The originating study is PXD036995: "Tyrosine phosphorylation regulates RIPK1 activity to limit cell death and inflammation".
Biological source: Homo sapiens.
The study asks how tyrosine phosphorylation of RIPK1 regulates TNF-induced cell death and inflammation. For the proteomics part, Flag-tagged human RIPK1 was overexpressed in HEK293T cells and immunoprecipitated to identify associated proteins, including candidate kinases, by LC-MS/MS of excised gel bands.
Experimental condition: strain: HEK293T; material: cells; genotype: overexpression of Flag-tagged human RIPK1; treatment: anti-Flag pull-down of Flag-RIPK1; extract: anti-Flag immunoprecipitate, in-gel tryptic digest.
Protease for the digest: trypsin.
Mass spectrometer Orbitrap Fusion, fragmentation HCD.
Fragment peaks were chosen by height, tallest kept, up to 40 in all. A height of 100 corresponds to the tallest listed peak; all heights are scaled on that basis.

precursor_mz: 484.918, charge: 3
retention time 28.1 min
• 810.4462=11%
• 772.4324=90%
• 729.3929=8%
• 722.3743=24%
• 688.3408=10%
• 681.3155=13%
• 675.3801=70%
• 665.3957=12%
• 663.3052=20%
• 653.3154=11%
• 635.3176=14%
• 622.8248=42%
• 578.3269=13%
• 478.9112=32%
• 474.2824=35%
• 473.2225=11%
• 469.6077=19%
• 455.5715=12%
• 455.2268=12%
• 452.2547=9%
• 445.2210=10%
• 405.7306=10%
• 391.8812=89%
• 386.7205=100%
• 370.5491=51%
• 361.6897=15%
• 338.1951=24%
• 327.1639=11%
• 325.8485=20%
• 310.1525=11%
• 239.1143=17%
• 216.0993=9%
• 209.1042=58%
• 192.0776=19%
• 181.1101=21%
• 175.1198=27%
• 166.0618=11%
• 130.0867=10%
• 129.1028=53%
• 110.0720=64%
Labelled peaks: y1 +R = 175.1198, y5 = 578.3269, y6 +P = 675.3801, y6 2+ = 338.1951, y7 +P = 772.4324, y7 2+ = 386.7205, y11 2+ = 622.8248, b2 +AH = 209.1042, b3 +T = 310.1525, b6 +FSH = 681.3155, b6-H2O = 663.3052, a2 = 181.1101, a6 = 653.3154, precursor-H2O 3+ = 478.9112, internal-HT = 239.1143, immonium H = 110.0720
Peptide: AHTFSHPPSSTKR (prob. 99%)
Mods: none | Elemental formula: C63H97N21O19 | Matched intensity: 56% | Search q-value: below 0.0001 | Protein: TBC1 domain family member 4 (TBC1D4, O60343) | Protein positions: 640-652 | Species: Homo sapiens | Precursor neutral mass: 1451.732 Da | Residues the ladder does not order: A1-H2, F4-H6, S9-K12